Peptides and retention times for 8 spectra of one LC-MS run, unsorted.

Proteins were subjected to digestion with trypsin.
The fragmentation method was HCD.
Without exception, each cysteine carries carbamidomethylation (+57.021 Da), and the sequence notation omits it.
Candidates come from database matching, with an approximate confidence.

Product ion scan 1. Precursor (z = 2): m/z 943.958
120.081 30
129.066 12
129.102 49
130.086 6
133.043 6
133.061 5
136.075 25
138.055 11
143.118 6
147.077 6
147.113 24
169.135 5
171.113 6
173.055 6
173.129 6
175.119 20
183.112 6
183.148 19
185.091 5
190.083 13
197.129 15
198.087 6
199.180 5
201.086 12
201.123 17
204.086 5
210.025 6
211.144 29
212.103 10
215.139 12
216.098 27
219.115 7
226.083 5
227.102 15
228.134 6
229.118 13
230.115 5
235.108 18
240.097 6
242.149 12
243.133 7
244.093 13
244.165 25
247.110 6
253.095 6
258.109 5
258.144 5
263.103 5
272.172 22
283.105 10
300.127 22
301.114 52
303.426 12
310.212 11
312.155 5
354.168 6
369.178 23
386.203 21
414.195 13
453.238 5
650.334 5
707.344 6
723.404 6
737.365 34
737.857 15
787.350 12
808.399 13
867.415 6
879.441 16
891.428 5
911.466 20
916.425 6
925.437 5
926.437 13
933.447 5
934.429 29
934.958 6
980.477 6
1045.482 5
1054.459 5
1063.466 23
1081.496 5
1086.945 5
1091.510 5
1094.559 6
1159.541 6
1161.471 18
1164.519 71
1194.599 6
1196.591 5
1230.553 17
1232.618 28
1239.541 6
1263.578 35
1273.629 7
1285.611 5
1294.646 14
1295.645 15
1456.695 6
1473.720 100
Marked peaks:
y1: 147.113
y2: 244.165
y7: 787.350
y8: 934.429
y9: 1063.466
y10: 1164.519
y11: 1263.578
y13: 1473.720
y13++: 737.365
b2: 173.055
b3: 301.114
b4: 414.195
b7: 723.404
y1-H2O: 129.102
y1-NH3: 130.086
y8-H2O: 916.425
y13-NH3: 1456.695
b3-H2O: 283.105
b11-H2O: 1196.591
a4: 386.203
parent-H2O++: 934.958
int(PLV): 310.212
imm. F: 120.081
Best match: GN(deam)QLPLVTEFNDENAPK
Confidence in the match: 95%
Eluted at 54.3 min

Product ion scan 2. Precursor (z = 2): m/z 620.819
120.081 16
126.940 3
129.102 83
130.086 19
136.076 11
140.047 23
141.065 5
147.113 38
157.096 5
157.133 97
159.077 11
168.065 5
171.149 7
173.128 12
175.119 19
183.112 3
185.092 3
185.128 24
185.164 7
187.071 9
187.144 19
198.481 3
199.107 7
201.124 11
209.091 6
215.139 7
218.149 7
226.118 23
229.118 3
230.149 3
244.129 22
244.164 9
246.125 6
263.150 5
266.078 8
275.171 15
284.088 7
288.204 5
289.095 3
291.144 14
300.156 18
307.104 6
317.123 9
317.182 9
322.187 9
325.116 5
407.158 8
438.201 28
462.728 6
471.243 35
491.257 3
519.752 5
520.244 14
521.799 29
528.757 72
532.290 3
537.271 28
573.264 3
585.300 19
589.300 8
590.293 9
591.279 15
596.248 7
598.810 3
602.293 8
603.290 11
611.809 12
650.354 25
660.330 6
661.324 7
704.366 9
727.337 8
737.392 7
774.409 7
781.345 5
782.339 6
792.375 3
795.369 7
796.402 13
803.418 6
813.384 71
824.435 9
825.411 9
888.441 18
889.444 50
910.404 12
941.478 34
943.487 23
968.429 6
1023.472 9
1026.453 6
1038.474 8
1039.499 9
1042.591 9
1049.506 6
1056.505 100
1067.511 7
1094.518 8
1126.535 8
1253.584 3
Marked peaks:
y1: 147.113
y4: 438.201
y5: 537.271
y6: 650.354
y7: 813.384
y8: 941.478
y8++: 471.243
y9: 1056.505
y9++: 528.757
y10++: 585.300
b2: 185.128
b3: 300.156
b5: 591.279
b6: 704.366
b10: 1094.518
y1-H2O: 129.102
y1-NH3: 130.086
y5-NH3: 520.244
y7-H2O: 795.369
y8-NH3++: 462.728
y9-H2O++: 519.752
b5-H2O: 573.264
b9-CH4SO: 943.487
a2: 157.133
parent-H2O++: 611.809
int(ID-CO): 201.124
int(ID): 229.118
int(DK): 244.129
int(DKM(diox)): 407.158
Best match: AIDKM(diox)IVM(ox)GSK
Confidence in the match: 90%
Eluted at 14.1 min

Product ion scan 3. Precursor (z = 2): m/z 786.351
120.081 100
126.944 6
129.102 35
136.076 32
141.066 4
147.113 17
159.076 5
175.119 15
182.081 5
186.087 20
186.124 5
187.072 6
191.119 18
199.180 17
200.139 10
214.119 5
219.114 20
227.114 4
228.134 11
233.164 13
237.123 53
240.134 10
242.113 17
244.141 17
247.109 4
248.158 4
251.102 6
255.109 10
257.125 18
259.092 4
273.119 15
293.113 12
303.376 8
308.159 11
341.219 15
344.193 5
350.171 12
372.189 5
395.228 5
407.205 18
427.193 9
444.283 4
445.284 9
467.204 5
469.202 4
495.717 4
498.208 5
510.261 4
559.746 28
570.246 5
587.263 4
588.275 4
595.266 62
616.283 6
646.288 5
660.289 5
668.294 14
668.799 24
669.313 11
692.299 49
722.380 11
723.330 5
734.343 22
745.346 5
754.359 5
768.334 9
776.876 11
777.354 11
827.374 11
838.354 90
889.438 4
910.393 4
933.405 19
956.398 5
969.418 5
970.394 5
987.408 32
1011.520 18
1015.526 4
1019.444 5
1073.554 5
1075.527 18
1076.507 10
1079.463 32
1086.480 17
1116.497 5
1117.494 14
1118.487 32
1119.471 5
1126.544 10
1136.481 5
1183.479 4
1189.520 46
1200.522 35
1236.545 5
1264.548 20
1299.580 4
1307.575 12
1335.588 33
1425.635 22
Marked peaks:
y1: 147.113
y2: 248.158
y3: 395.228
y4: 510.261
y7: 827.374
y8: 987.408
y9: 1086.480
y10: 1200.522
y11: 1299.580
b2: 159.076
b3: 273.119
b4: 372.189
y1-H2O: 129.102
y8-NH3: 970.394
y10-NH3: 1183.479
b2-H2O: 141.066
b3-H2O: 255.109
b5-NH3: 469.202
a4: 344.193
parent-H2O++: 777.354
imm. F: 120.081
Best match: GTNVNVCTTDDFTK
Confidence in the match: 99%
Eluted at 24.8 min

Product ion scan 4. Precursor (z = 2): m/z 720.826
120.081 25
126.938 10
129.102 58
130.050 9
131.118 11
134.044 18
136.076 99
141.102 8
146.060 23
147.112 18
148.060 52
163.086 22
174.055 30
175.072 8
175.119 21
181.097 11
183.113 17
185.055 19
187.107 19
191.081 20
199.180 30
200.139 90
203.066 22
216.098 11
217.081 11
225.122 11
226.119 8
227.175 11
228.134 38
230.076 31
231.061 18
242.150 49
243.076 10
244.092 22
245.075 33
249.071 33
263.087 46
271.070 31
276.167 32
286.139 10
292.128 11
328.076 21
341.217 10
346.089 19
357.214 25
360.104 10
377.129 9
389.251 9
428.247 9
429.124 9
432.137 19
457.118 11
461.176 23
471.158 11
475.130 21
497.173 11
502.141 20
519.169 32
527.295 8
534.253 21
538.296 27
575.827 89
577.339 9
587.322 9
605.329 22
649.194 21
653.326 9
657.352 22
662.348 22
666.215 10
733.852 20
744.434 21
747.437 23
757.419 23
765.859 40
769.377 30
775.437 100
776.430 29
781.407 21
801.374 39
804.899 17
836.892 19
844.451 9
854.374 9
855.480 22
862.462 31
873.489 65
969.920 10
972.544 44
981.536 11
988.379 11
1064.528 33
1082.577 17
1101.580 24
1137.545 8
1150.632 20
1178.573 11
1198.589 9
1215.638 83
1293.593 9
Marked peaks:
y1: 148.060
y2: 263.087
y3: 377.129
y6: 666.215
b3: 357.214
b5: 605.329
b6: 662.348
b7: 775.437
b8: 862.462
b10: 1064.528
b11: 1178.573
b12: 1293.593
y1-H2O: 130.050
y2-H2O: 245.075
y3-NH3: 360.104
y4-NH3: 475.130
y6-NH3: 649.194
b5-H2O: 587.322
b7-H2O: 757.419
b8-H2O: 844.451
a7: 747.437
int(SDND): 432.137
imm. F: 120.081
Best match: KLDTFGLSSDNDE
Confidence in the match: 99%
Eluted at 35.7 min

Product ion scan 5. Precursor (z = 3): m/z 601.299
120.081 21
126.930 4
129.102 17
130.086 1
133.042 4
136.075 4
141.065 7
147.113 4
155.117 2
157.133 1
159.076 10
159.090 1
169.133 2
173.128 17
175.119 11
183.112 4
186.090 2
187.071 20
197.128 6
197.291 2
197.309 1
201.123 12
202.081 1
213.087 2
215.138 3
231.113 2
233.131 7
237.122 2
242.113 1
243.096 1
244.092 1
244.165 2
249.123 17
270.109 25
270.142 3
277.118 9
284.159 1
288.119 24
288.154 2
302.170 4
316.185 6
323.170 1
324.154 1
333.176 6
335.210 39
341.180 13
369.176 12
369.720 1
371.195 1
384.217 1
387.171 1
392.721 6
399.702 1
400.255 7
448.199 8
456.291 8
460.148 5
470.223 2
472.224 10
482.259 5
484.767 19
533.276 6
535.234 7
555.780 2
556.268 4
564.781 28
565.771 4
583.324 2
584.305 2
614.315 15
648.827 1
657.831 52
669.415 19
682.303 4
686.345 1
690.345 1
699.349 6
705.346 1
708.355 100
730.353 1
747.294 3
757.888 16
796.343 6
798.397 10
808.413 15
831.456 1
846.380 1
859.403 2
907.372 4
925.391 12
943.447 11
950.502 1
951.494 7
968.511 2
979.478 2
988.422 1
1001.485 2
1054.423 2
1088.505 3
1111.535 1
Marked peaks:
y1: 175.119
y4: 456.291
y6: 669.415
y6++: 335.210
y7++: 392.721
y9++: 484.767
y10++: 564.781
y11++: 614.315
y12++: 657.831
y13++: 708.355
y14++: 757.888
y15++: 808.413
b2: 187.071
b3: 288.119
y9-NH3: 951.494
y10-NH3: 1111.535
y10-H2O++: 555.780
y10-NH3++: 556.268
y12-H2O++: 648.827
y13-H2O++: 699.349
b3-H2O: 270.109
b4-H2O: 369.176
b5-H2O: 470.223
a2: 159.076
int(TV-CO): 173.128
int(TV-H2O): 183.112
int(TV): 201.123
int(VTS-H2O): 270.142
int(TVT-H2O): 284.159
int(VTS): 288.154
int(TVT): 302.170
int(CPSN(deam)): 460.148
imm. C(cam): 133.042
Best match: GETVTSVCPSN(deam)GRPIAR
Confidence in the match: 99%
Eluted at 20.0 min

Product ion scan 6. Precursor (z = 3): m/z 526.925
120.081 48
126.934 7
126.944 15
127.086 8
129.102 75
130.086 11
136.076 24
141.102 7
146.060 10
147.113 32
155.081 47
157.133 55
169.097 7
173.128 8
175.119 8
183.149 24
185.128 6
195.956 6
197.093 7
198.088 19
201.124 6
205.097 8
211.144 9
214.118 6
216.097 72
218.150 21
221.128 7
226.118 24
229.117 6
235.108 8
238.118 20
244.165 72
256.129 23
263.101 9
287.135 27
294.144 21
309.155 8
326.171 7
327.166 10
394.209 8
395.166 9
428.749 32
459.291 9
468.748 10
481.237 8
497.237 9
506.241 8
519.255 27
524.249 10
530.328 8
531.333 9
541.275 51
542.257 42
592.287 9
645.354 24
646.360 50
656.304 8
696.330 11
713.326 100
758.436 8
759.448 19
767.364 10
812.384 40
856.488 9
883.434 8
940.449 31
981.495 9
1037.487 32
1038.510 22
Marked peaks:
y1: 147.113
y2++: 169.097
y3: 394.209
y4: 541.275
y5: 656.304
y6: 713.326
y7: 812.384
y8: 883.434
y9: 940.449
y10: 1037.487
y10++: 519.255
b2: 216.097
b3: 287.135
b6: 542.257
b8: 696.330
b9: 767.364
y1-H2O: 129.102
y1-NH3: 130.086
b2-H2O: 198.088
b6-H2O: 524.249
int(PG-CO): 127.086
int(PG): 155.081
int(FG): 205.097
int(APG): 226.118
int(DF-CO): 235.108
int(PGT-H2O): 238.118
int(PGT): 256.129
int(DF): 263.101
int(APGT): 327.166
int(PGTPGA): 481.237
int(PGAVGD): 497.237
imm. F: 120.081
Best match: SQAPGTPGAVGDFGW(kyn)K
Confidence in the match: 90%
Eluted at 36.0 min

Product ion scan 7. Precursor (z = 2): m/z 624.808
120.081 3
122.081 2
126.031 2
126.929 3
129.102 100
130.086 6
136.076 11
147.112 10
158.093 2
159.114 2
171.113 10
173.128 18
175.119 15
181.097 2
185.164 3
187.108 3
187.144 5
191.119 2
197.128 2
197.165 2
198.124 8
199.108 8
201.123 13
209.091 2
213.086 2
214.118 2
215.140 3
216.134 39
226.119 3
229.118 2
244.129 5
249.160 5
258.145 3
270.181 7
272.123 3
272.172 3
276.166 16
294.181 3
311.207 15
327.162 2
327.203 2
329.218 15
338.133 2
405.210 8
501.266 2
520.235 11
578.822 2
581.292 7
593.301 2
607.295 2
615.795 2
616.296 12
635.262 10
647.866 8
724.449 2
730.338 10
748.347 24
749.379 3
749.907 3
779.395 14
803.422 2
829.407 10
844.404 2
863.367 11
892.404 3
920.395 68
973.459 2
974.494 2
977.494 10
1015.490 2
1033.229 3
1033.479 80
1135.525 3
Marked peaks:
y1: 175.119
y2: 276.166
y3: 405.210
y4: 520.235
y5: 635.262
y6: 748.347
y7: 863.367
y8: 920.395
y9: 1033.479
y10++: 581.292
b2: 216.134
b3: 329.218
b5: 501.266
b8: 844.404
y1-NH3: 158.093
y6-H2O: 730.338
b2-H2O: 198.124
b2-NH3: 199.108
b3-H2O: 311.207
parent-H2O++: 615.795
parent-NH3++: 616.296
int(LG): 171.113
int(DL-CO): 201.123
int(DL): 229.118
Best match: SKLGDLDDETR
Confidence in the match: 99%
Eluted at 13.5 min

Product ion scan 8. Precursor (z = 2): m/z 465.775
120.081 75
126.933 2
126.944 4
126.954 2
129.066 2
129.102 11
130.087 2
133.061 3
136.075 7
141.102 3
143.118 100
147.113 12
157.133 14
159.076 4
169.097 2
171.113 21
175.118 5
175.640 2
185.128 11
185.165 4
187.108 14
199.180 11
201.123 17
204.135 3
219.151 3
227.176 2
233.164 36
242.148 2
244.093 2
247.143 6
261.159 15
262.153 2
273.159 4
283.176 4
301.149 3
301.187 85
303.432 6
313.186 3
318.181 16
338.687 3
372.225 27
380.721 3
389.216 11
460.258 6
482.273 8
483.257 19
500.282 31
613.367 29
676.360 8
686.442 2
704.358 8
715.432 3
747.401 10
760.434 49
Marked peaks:
y1: 147.113
y2: 204.135
y3: 301.187
y4: 372.225
y5: 500.282
y6: 613.367
y7: 760.434
y7++: 380.721
b2: 171.113
b3: 318.181
y1-H2O: 129.102
y1-NH3: 130.087
y2-NH3: 187.108
y3-H2O: 283.176
y5-NH3: 483.257
a2: 143.118
int(AP-CO): 141.102
int(AP): 169.097
int(IF-CO): 233.164
int(LQ): 242.148
int(IF): 261.159
int(LQA): 313.186
int(FLQ): 389.216
int(FLQA): 460.258
imm. F: 120.081
Best match: GIFLQAPGK
Confidence in the match: 99%
Eluted at 31.7 min